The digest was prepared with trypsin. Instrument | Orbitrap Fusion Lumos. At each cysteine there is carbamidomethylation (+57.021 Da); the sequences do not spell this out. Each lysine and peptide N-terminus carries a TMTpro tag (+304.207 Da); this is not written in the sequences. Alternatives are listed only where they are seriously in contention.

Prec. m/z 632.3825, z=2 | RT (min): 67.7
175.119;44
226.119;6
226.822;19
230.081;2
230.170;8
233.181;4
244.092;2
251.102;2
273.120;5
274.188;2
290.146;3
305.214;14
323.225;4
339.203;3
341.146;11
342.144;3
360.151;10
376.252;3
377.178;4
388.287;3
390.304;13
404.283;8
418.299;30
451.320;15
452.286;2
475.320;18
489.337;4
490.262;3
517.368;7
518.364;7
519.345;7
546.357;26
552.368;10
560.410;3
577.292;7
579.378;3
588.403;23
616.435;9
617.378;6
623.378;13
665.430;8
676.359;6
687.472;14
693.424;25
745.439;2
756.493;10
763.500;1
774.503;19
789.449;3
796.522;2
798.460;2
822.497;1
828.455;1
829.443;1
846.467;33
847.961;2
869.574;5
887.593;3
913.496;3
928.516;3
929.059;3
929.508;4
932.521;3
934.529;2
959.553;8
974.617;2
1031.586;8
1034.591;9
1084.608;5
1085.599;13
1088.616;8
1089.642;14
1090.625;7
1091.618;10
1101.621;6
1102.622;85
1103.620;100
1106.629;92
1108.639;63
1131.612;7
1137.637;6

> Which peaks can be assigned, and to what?
175.119,y(1)+ +R
290.146,y(2)+ +D
377.178,y(3)+ +S
490.262,y(4)+ +I
577.292,y(5)+ +S
676.359,y(6)+ +V
789.449,y(7)+ +L
846.467,y(8)+ +G
418.299,b(1)+ +I
475.320,b(2)+ +G
588.403,b(3)+ +L
687.472,b(4)+ +V
774.503,b(5)+ +S
887.593,b(6)+ +I
974.617,b(7)+ +S
1089.642,b(8)+ +D
273.120,y(2)-NH3+
360.151,y(3)-NH3+
828.455,y(8)-H2O+
829.443,y(8)-NH3+
756.493,b(5)-H2O+
869.574,b(6)-H2O+
390.304,a(1)+
560.410,a(3)+
623.378,precursor-H2O++
305.214,tag ion

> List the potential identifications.
#1 IGLVSISDR, secure